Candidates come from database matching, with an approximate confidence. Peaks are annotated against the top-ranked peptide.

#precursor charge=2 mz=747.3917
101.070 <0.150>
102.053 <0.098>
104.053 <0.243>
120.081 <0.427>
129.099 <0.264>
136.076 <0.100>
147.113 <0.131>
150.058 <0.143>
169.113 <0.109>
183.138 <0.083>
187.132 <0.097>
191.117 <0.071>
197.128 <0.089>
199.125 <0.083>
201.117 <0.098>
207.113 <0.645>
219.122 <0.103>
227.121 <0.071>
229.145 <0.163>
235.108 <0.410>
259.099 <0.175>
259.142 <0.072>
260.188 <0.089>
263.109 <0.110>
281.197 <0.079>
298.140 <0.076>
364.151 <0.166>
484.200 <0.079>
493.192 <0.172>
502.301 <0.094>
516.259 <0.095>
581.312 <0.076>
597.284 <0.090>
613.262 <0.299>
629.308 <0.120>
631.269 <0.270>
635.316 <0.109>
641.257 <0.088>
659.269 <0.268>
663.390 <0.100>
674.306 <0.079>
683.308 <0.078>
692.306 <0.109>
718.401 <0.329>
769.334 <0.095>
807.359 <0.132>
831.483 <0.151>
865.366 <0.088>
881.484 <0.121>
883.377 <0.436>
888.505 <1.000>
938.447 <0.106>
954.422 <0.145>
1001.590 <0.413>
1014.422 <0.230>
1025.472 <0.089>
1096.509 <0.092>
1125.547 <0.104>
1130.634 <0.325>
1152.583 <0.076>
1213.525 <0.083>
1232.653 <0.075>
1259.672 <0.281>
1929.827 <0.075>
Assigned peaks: 147.11 -> y1; 718.40 -> y6; 831.48 -> y7; 888.51 -> y8; 1001.59 -> y9; 1130.63 -> y10; 1259.67 -> y11; 235.11 -> b2; 364.15 -> b3; 493.19 -> b4; 207.11 -> a2; 120.08 -> imm. F
Ranking:
1. SFEELGLSEELLK (prob. 0.99)
PTMs: none | Molecular formula: C67H108N14O24 | Theoretical neutral mass: 1492.7661 Da | Intensity explained: 41% | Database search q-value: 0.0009 | Measured neutral mass: 1492.769 Da

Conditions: The proteins had been digested by trypsin.